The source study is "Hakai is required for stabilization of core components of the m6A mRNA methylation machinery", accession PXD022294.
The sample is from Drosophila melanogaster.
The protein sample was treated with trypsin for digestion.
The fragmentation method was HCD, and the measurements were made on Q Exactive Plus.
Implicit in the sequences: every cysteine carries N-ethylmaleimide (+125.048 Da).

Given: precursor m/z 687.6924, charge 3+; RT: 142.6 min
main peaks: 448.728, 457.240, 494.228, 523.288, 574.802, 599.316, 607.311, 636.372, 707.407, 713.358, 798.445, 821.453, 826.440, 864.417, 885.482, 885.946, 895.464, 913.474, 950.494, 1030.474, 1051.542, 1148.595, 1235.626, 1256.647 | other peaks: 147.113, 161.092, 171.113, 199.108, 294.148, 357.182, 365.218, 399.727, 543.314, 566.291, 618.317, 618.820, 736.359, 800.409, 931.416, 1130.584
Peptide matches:
  AREIENISPTENAISAFAK [0.99]
Modified residues: none | Molecular formula: C89H145N25O31 | Calculated mass: 2060.0538 Da | Error: +0.7 ppm | Matched intensity: 81% | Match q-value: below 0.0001 | From protein: FI07923p (Karybeta3, Q9VN44) | Location: 961-979 | Species: Drosophila melanogaster | Residues the ladder does not order: A1-E5, S15-A16, F17-A18
Matched peaks:
y1: 147.113
y3: 365.218
y5: 523.288
y6: 636.372
y7: 707.407
y8: 821.453
y9: 950.494
y10: 1051.542
y11: 1148.595
y11(2+): 574.802
y12: 1235.626
y12(2+): 618.317
b5: 599.316
b6: 713.358
b7: 826.440
b8: 913.474
b8(2+): 457.240
y11-H2O: 1130.584
y11-NH3(2+): 566.291
b8-H2O: 895.464
b8-NH3(2+): 448.728
a7: 798.445
a8: 885.482
internal PT-CO: 171.113
internal PT: 199.108
y12(2+) iso1: 618.820